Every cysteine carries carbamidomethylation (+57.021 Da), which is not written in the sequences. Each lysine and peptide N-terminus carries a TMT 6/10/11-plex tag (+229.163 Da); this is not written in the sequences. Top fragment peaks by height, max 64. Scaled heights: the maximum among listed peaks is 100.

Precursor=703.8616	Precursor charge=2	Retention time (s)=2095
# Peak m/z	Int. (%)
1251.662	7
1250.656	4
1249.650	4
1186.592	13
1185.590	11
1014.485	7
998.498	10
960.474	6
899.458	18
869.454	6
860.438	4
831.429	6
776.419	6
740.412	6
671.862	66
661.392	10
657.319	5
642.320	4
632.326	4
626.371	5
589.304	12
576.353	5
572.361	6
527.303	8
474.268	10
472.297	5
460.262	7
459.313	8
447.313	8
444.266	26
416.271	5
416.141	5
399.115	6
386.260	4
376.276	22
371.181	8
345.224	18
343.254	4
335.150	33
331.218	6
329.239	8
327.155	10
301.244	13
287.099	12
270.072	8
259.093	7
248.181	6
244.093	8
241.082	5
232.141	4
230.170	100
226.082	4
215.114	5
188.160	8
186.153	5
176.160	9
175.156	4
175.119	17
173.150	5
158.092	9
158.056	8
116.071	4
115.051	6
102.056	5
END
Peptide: VDM[Oxidation]VNEEIGR
Reliability: 99%
Calculated monoisotopic mass: 1405.7074 Da; Mass error: +0.9 ppm; Bonds covered: 6 of 9; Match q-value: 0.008; From protein: Elongation factor-like GTPase 1 (Efl1, Q8C0D5); Residues: 702-711; Stretches of unproven order: M3-E6
Peak labels:
102.06 → imm(E)
158.09 → y_1-NH3
175.12 → y_1
215.11 → y_2-NH3
230.17 → whole tag
232.14 → y_2
301.24 → a_1
329.24 → b_1
345.22 → y_3
416.27 → a_2
444.27 → b_2
474.27 → y_4
527.30 → b_3-CH4SO
626.37 → b_4-CH4SO
671.86 → prec-CH4SO(2+)
740.41 → b_5-CH4SO
869.45 → b_6-CH4SO
899.46 → y_8-CH4SO
998.50 → b_7-CH4SO
1014.49 → y_9-CH4SO
Probably mixed in: TEELEEAK, charge 2, m/z 703.89; its peaks: y_1 376.28, y_2 447.31, b_2 460.26, y_3 576.35, b_3 589.30, b_5 831.43, b_6 960.47

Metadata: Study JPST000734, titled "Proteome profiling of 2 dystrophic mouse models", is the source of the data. Material from Mus musculus was analysed. Sample details: strain: C57BL/6 background; material: tibialis anterior muscle; health: mixed: healthy and Duchenne muscular dystrophy models; time: 16 weeks of age; multiplexed genotypes: wild type, mdx, mdx52 (3 mice each); fraction: IEF fraction 22. Cleavage enzyme: trypsin. The measurements used Q Exactive as the mass spectrometer and HCD for fragmentation.